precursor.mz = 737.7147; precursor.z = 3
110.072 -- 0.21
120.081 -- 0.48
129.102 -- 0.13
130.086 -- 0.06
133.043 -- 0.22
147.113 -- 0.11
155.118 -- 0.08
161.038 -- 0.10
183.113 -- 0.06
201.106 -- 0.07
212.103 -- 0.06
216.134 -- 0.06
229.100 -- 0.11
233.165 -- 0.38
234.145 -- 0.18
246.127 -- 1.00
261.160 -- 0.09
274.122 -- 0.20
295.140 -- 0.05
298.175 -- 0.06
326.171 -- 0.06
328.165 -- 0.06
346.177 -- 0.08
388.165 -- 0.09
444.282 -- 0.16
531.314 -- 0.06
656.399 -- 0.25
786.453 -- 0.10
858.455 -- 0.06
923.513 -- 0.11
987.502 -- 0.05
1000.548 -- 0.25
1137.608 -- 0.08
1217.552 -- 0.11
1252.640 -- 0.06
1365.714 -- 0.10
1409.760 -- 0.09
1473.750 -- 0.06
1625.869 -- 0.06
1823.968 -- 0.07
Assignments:
147.113 → y1+ +K
234.145 → y2+ +S
444.282 → y4+ +PL
531.314 → y5+ +S
1000.548 → y9+
1137.608 → y10+ +H
1252.640 → y11+ +D
1365.714 → y12+ +L
1625.869 → y14+ +FI
1823.968 → y16+ +PT
274.122 → b2+ +C[+57.0215]I
388.165 → b3+ +N
129.102 → y1-H2O+
130.086 → y1-NH3+
216.134 → y2-H2O+
133.043 → a1+
246.127 → a2+
212.103 → int. NP
233.165 → int. FI-CO
261.160 → int. FI
298.175 → int. SPL
328.165 → int. PTF-H2O
346.177 → int. PTF
110.072 → Imm-H
120.081 → Imm-F
Candidate peptides:
1. C[+57.0215]INPTFILDHPQIMSPLSK	99%
Mods: carbamidomethylation on C1
Formula: C99H159N25O28S2
Error: -0.2 ppm
Bonds covered: 11 of 18
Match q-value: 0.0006
Precursor neutral mass: 2210.122 Da

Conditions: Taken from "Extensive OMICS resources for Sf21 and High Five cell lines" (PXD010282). The study covers Spodoptera frugiperda and Trichoplusia ni. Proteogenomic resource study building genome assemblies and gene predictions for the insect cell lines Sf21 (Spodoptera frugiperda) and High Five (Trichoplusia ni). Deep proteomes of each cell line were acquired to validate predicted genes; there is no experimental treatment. The sample: strain: Sf21; material: cells; extract: tryptic peptides, high pH reversed-phase prefractionated; method: MaxQuant Andromeda peak list, HCD FTMS. Protein digestion was performed with trypsin. Multiply charged fragments may be listed at their singly charged m/z, since the data were charge-deconvoluted.